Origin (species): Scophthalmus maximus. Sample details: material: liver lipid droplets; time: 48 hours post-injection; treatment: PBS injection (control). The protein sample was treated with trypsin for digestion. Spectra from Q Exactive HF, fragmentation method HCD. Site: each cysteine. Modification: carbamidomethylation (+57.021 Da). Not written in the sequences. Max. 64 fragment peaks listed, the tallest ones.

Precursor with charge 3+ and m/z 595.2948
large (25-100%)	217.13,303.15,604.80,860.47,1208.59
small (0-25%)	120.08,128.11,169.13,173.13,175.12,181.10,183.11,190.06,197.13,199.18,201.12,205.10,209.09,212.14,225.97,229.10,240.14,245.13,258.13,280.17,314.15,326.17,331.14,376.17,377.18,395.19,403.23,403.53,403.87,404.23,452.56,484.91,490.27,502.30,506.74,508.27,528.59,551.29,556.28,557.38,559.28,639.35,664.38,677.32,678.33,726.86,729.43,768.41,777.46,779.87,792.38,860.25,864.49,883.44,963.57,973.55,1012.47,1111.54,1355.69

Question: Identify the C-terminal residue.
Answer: That is arginine (R).

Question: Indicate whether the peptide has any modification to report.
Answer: None to report.

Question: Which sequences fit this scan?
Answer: VTMPFPVEDEHVLDR 0.99

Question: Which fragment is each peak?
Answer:
| m/z | ion |
|---|---|
| 120.08 | Imm-F |
| 169.13 | PV-CO internal |
| 173.13 | a2 |
| 175.12 | y1 |
| 183.11 | b2-H2O |
| 197.13 | PV internal |
| 201.12 | b2 |
| 217.13 | PF-CO internal |
| 229.10 | MP internal |
| 245.13 | PF internal |
| 314.15 | b3-H2O |
| 376.17 | MPF internal |
| 403.23 | y3 |
| 484.91 | y12^3 |
| 502.30 | y4 |
| 506.74 | y8^2 |
| 528.59 | y13^3 |
| 556.28 | y9^2 |
| 604.80 | y10^2 |
| 639.35 | y5 |
| 678.33 | y11^2 |
| 726.86 | y12^2 |
| 768.41 | y6 |
| 792.38 | y13^2 |
| 883.44 | y7 |
| 1012.47 | y8 |
| 1111.54 | y9 |
| 1208.59 | y10 |
Likely also present: EPVSLIFTAGR (2+), giving b3 326.17, y4 404.23, y5 551.29, y6 664.38, y7 777.46, y8 864.49, y9 963.57